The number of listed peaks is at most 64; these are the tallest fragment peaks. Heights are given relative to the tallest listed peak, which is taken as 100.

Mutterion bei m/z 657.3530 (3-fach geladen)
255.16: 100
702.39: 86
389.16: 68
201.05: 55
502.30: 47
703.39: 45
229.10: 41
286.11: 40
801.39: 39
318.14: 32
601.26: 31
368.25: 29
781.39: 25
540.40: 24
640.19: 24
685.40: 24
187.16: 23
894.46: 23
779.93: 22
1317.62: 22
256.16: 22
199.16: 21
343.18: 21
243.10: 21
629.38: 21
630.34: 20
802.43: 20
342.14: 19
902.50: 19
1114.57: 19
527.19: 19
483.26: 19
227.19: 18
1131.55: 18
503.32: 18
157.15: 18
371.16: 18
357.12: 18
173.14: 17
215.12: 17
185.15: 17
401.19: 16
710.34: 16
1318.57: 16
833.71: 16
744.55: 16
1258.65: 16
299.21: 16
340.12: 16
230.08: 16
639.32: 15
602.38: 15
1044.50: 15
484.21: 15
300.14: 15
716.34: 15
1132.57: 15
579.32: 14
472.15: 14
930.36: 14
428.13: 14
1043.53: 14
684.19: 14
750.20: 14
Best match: [Formyl]-IILDGLDADNTVTVIAGNK (good)
Elemental formula: C85H144N22O31
Calculated mass: 1969.0368 Da
Precursor mass error: +0.2 ppm
Backbone bonds with an ion: 13 of 18
Organism: Homo sapiens
Explained peaks:
255.16: 100 (b2)
702.39: 86 (y7)
389.16: 68 (y4)
201.05: 55 (?)
502.30: 47 (y5)
703.39: 45 (y7 iso1)
229.10: 41 (?)
286.11: 40 (?)
801.39: 39 (y8)
318.14: 32 (y3)
601.26: 31 (y6)
368.25: 29 (b3)
781.39: 25 (?)
540.40: 24 (b5)
640.19: 24 (?)
685.40: 24 (b13²⁺ or y7-NH3)
187.16: 23 (?)
894.46: 23 (?)
779.93: 22 (?)
1317.62: 22 (y13)
256.16: 22 (?)
199.16: 21 (?)
343.18: 21 (?)
243.10: 21 (y2-H2O)
629.38: 21 (?)
630.34: 20 (?)
802.43: 20 (y8 iso1)
342.14: 19 (?)
902.50: 19 (y9)
1114.57: 19 (y11-NH3)
527.19: 19 (?)
483.26: 19 (b4)
227.19: 18 (a2)
1131.55: 18 (y11)
503.32: 18 (y5 iso1)
157.15: 18 (?)
371.16: 18 (y4-H2O)
357.12: 18 (?)
173.14: 17 (?)
215.12: 17 (?)
185.15: 17 (?)
401.19: 16 (y8²⁺)
710.34: 16 (?)
1318.57: 16 (y13 iso1)
833.71: 16 (?)
744.55: 16 (y15²⁺)
1258.65: 16 (?)
299.21: 16 (?)
340.12: 16 (?)
230.08: 16 (?)
639.32: 15 (?)
602.38: 15 (y6 iso1)
1044.50: 15 (?)
484.21: 15 (?)
300.14: 15 (?)
716.34: 15 (y14²⁺)
1132.57: 15 (y11 iso1)
579.32: 14 (?)
472.15: 14 (?)
930.36: 14 (?)
428.13: 14 (?)
1043.53: 14 (?)
684.19: 14 (?)
750.20: 14 (?)

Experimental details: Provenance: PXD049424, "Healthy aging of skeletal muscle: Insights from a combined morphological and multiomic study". The material is from Homo sapiens. The sample: material: skeletal muscle biopsy; clinical group: healthy (no neuromuscular disorder); extract: whole tissue protein lysate, tryptic digest. The peptides result from digestion with trypsin. Instrument and fragmentation method: Orbitrap Fusion Lumos, HCD. MS2 resolution: low (0.5 m/z tolerance).